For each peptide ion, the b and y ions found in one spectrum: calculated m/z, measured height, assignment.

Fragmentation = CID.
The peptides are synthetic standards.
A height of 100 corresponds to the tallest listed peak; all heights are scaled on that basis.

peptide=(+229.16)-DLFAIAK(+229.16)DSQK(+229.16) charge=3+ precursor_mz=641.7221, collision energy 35
345.197|19 "b1"
376.276|9 "y1"
458.281|11 "b2"
504.334|4 "y2"
532.329|12 "y5^2"
567.848|21 "y6^2"
591.366|54 "y3"
605.350|12 "b3"
609.387|21 "b7^2"
624.390|16 "y7^2"
659.908|20 "y8^2"
666.900|100 "b8^2"
676.387|14 "b4"
706.393|11 "y4"
710.416|6 "b9^2"
733.443|27 "y9^2"
774.445|10 "b10^2"
789.471|23 "b5"
860.508|6 "b6"
1063.651|2 "y5"
1134.688|2 "y6"

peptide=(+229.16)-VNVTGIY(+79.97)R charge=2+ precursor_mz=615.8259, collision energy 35
175.119|5 "y1"
329.239|53 "b1"
345.155|1 "y5^2"
418.149|15 "y2"
443.282|59 "b2"
531.233|6 "y3"
542.350|61 "b3"
588.254|58 "y4"
643.398|53 "b4"
689.302|68 "y5"
700.419|40 "b5"
788.370|34 "y6"
813.503|96 "b6"
902.413|100 "y7"
1056.533|49 "b7"

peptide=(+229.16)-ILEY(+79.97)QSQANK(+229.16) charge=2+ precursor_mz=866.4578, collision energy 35
343.254|76 "b1"
376.276|40 "y1"
456.338|55 "b2"
490.319|47 "y2"
561.356|51 "y3"
574.271|1 "y7^2"
585.381|71 "b3"
638.792|1 "y8^2"
689.414|26 "y4"
695.334|3 "y9^2"
776.446|55 "y5"
828.411|48 "b4"
904.505|27 "y6"
956.469|45 "b5"
1043.501|11 "b6"
1147.535|56 "y7"
1171.560|32 "b7"
1242.597|42 "b8"
1276.577|28 "y8"
1356.640|42 "b9"
1389.661|100 "y9"

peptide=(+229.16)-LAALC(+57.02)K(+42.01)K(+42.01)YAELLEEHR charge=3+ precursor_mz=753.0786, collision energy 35
221.114|1 "y3^2"
312.178|22 "y2"
342.177|2 "y5^2"
343.254|5 "b1"
398.719|3 "y6^2"
414.291|15 "b2"
441.220|35 "y3"
463.241|4 "y7^2"
464.778|2 "b6^2"
485.328|19 "b3"
498.759|6 "y8^2"
549.831|100 "b7^2"
570.263|61 "y4"
580.291|19 "y9^2"
598.413|56 "b4"
631.362|70 "b8^2"
665.344|15 "y10^2"
666.881|24 "b9^2"
683.347|69 "y5"
731.402|33 "b10^2"
758.443|17 "b5"
787.944|14 "b11^2"
796.431|62 "y6"
830.412|6 "y12^2"
844.486|3 "b12^2"
886.954|1 "y13^2"
922.472|7 "y14^2"
925.474|69 "y7"
928.549|41 "b6"
996.511|85 "y8"
1042.058|23 "b15^2"
1098.654|70 "b7"
1159.574|59 "y9"
1261.718|17 "b8"
1329.680|9 "y10"
1332.755|5 "b9"
1461.797|5 "b10"
1499.785|2 "y11"
1574.881|3 "b11"
1817.008|1 "b13"
1946.051|1 "b14"

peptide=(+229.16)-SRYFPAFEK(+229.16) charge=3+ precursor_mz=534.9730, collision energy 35
237.155|12 "b2^2"
317.202|2 "b1"
318.687|9 "b3^2"
376.276|34 "y1"
392.221|13 "b4^2"
473.303|2 "b2"
476.266|21 "b6^2"
484.276|2 "y6^2"
505.318|38 "y2"
549.800|12 "b7^2"
614.322|17 "b8^2"
636.367|2 "b3"
652.387|50 "y3"
723.424|100 "y4"
783.435|7 "b4"
820.477|23 "y5"
951.525|6 "b6"
967.545|3 "y6"
1098.593|2 "b7"
1130.608|1 "y7"
1227.636|2 "b8"

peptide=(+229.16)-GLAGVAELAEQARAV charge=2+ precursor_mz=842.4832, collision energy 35
287.192|14 "b1"
345.224|3 "y3"
372.704|17 "y7^2"
400.276|31 "b2"
416.262|4 "y4"
471.313|28 "b3"
528.334|40 "b4"
529.285|8 "y10^2"
544.320|29 "y5"
627.403|52 "b5"
673.363|11 "y6"
698.440|32 "b6"
699.391|7 "y14^2"
744.400|22 "y7"
748.425|100 "b13^2"
783.944|33 "b14^2"
827.482|58 "b7"
857.484|48 "y8"
940.567|45 "b8"
986.527|24 "y9"
1011.604|36 "b9"
1057.564|68 "y10"
1140.646|39 "b10"
1156.632|15 "y11"
1213.654|53 "y12"
1268.705|10 "b11"
1284.691|45 "y13"
1339.742|5 "b12"
1397.775|11 "y14"

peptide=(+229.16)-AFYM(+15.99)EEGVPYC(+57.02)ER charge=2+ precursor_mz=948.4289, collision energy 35
301.207|9 "b1"
448.276|18 "b2"
464.192|3 "y3"
611.339|18 "b3"
627.255|3 "y4"
724.308|100 "y5"
758.374|6 "b4"
823.377|19 "y6"
880.398|51 "y7"
887.417|17 "b5"
1009.441|32 "y8"
1016.460|25 "b6"
1073.481|11 "b7"
1138.483|13 "y9"
1172.550|72 "b8"
1269.602|1 "b9"
1285.519|8 "y10"
1432.666|4 "b10"
1448.582|11 "y11"
1595.651|10 "y12"
1721.739|7 "b12"

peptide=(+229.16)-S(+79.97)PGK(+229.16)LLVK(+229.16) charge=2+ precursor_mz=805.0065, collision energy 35
376.276|42 "y1"
397.169|30 "b1"
475.344|13 "y2"
511.296|2 "b5^2"
529.889|11 "y5^2"
551.243|2 "b3"
558.399|10 "y6^2"
567.838|7 "b6^2"
588.428|24 "y3"
606.926|100 "y7^2"
617.372|29 "b7^2"
701.512|25 "y4"
908.501|12 "b4"
1021.585|10 "b5"
1058.770|6 "y5"
1115.792|2 "y6"
1134.669|10 "b6"
1212.844|71 "y7"
1233.737|18 "b7"

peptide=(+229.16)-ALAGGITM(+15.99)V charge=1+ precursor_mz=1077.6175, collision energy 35
301.207|2 "b1"
366.169|2 "y3"
414.291|19 "b2"
485.328|28 "b3"
542.350|18 "b4"
593.296|2 "y6"
599.371|46 "b5"
664.333|3 "y7"
712.456|100 "b6"
777.417|8 "y8"
813.503|68 "b7"
960.539|34 "b8"

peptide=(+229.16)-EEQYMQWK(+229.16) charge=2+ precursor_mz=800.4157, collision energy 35
359.213|48 "b1"
376.276|65 "y1"
488.255|73 "b2"
562.355|100 "y2"
616.314|77 "b3"
690.414|62 "y3"
779.377|87 "b4"
821.454|76 "y4"
910.418|69 "b5"
984.517|72 "y5"
1038.476|100 "b6"
1112.576|64 "y6"
1224.556|48 "b7"
1241.619|54 "y7"